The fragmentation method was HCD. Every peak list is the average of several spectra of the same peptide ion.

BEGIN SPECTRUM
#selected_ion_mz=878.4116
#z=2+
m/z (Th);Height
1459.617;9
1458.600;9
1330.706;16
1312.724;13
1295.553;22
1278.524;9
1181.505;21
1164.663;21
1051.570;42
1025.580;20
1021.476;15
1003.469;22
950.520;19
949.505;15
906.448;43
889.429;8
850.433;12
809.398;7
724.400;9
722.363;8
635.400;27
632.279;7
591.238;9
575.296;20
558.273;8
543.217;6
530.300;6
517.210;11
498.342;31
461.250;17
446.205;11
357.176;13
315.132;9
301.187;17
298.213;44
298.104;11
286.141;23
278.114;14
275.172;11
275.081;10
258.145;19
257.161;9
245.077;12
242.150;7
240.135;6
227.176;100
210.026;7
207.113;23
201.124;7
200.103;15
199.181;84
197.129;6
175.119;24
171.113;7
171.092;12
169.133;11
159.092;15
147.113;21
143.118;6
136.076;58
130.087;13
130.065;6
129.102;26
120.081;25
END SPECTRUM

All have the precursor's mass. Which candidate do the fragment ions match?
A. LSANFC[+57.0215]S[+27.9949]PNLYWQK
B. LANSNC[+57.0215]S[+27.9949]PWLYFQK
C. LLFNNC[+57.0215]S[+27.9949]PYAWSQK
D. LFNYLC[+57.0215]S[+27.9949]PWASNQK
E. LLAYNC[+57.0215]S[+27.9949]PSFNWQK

LLAYNC[+57.0215]S[+27.9949]PSFNWQK, option E. Matched ions (b and y): 5 for A, 2 for B, 3 for C, 2 for D and 10 for E.

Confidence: 0.99
Annotation: [(120.081, "imm(F)"), (129.102, "y(1)-H2O"), (130.087, "y(1)-NH3"), (136.076, "imm(Y)"), (147.113, "y(1)"), (159.092, "imm(W)"), (199.181, "a(2)"), (227.176, "b(2)"), (257.161, "y(2)-H2O"), (258.145, "y(2)-NH3"), (275.081, "int(NC[+57.0215])"), (275.172, "y(2)"), (278.114, "int(YN)"), (298.213, "b(3)"), (446.205, "int(PSFN)"), (461.250, "y(3)"), (632.279, "int(PSFNW)"), (722.363, "y(5)"), (809.398, "y(6)"), (889.429, "y(7)-NH3"), (906.448, "y(7)"), (1003.469, "y(8)-H2O"), (1021.476, "y(8)"), (1458.600, "y(11)"), (1459.617, "y(11) isotope")]